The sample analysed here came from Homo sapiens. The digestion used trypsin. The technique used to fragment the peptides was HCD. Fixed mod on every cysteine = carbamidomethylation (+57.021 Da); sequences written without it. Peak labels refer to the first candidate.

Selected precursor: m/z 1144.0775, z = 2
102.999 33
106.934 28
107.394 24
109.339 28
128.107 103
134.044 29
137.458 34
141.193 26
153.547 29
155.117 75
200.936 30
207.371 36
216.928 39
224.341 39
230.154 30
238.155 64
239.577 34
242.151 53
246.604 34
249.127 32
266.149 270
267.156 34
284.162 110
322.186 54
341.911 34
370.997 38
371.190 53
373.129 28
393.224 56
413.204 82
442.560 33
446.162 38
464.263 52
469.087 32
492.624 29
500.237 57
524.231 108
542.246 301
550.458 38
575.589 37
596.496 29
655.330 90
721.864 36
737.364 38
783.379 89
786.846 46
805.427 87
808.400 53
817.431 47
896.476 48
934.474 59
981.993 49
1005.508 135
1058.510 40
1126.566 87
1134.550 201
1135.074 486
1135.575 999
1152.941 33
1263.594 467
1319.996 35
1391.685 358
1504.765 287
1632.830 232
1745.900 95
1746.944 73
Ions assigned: 1135.575 precursor-NH3^2+; 1135.074 precursor-H2O^2+; 1263.594 y(11); 1391.685 y(12); 542.246 b(4); 1504.765 y(13); 266.149 b(2)-H2O; 1632.830 y(14); 1134.550 y(10); 1005.508 y(9); 284.162 b(2); 524.231 b(4)-H2O; 128.107 a(1); 1745.900 y(15); 655.330 b(5); 783.379 b(6); 805.427 y(7); 413.204 b(3); 934.474 y(8); 500.237 internal QEEI; 393.224 y(3); 322.186 y(2); 808.400 y(14)-NH3^2+; 242.151 internal IQ; 371.190 internal EIQ; 464.263 y(4); 896.476 b(7)
Match: [Acetyl]-LQEEIQLKEEAENNLAAFR
Est. probability: 99%
Other contenders: none
Mods: acetylation on the N-terminus | Source protein: Desmin (DES, P17661) | Neutral mass: 2286.140 Da | Residues whose order the peaks leave open: L1-Q2, N13-L15, F18-R19